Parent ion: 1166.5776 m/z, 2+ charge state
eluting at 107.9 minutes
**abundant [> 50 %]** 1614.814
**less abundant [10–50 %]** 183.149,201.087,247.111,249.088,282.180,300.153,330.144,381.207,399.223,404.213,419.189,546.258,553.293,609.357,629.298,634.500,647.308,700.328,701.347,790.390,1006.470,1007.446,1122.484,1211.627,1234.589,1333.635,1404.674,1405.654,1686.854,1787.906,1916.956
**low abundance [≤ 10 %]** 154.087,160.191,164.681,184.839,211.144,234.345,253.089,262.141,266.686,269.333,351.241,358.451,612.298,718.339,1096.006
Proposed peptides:
1) EAVVM(ox)TAPIAVLDSEASLDAADK (high)
Molecular formula: C99H166N24O38S
Mass error: -4.7 ppm
Explained intensity: 64%
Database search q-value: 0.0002
Measured neutral mass: 2331.141 Da
Residues the ladder does not order: E1-A2, P8-I9, L12-D13, S14-E15, A16-D19, D22-K23
Annotation: 262.141 [y2], 404.213 [y4], 790.390 [y8], 1006.470 [y10], 1234.589 [y12], 1333.635 [y13], 1404.674 [y14], 1614.814 [y16], 201.087 [b2], 300.153 [b3], 399.223 [b4], 546.258 [b5], 647.308 [b6], 718.339 [b7], 701.347 [y7-H2O], 381.207 [b4-H2O], 629.298 [b6-H2O], 700.328 [b7-H2O], 183.149 [int PI-CO], 211.144 [int PI], 247.111 [int VM(ox)], 249.088 [int M(ox)T], 282.180 [int API], 609.357 [int PIAVLD]

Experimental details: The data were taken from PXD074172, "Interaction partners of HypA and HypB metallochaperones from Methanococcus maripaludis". The sample originates from Methanococcus maripaludis. Experimental condition: material: Strep-Tactin affinity-purified protein complexes. The protein sample was treated with trypsin for digestion. Mass spectrometer: Orbitrap Fusion Lumos.